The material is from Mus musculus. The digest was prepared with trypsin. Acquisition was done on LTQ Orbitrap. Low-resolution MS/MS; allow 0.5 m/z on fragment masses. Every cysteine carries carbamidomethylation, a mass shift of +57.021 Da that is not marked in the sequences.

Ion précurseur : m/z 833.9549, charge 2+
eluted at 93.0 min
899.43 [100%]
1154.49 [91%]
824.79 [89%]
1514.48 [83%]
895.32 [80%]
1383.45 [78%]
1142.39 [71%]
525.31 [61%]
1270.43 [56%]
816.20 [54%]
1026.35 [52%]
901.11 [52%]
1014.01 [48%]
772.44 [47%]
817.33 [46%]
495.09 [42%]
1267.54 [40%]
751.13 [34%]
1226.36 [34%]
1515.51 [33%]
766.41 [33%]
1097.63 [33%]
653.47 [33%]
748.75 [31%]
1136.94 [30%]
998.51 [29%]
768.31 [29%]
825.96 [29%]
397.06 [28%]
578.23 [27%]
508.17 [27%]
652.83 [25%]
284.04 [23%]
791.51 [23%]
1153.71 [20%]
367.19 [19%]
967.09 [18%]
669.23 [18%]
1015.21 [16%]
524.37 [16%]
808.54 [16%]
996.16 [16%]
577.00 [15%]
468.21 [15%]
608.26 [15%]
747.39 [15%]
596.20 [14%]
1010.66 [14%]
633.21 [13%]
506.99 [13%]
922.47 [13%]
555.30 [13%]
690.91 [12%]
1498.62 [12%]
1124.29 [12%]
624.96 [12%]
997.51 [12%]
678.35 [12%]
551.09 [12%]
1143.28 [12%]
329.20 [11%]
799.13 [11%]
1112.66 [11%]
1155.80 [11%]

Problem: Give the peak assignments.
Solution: {"y2+ +MK[+6.0201]": 284.04, "y3+ +I": 397.06, "y4+ +Q": 525.31, "y5+ +Q": 653.47, "y6+ +L": 766.41, "y7+ +E": 895.32, "y8+ +M": 1026.35, "y9+ +Q": 1154.49, "y10+ +L": 1267.54, "y12++ +QT": 748.75, "b7+": 772.44, "b8+ +E": 901.11, "b10+ +LQ": 1142.39, "b11+ +Q": 1270.43, "b12+ +I": 1383.45, "b13+ +M": 1514.48, "y4-H2O+": 506.99, "y4-NH3+": 508.17, "b5-H2O+": 495.09, "b10-H2O+": 1124.29, "precursor-H2O++": 824.79, "b10+ isotope": 1143.28, "b13+ isotope": 1515.51}

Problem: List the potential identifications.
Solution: AVQTLQMELQQIMK[+6.0201] - confident, 99%

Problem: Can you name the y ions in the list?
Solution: y2, y3, y4, y5, y6, y7, y8, y9, y10 and y12.

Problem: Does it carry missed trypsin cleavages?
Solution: No, none.

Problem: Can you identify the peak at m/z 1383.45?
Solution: The ion b12+ accounts for m/z 1383.45: the first 12 residues (AVQTLQMELQQI), charge 1+.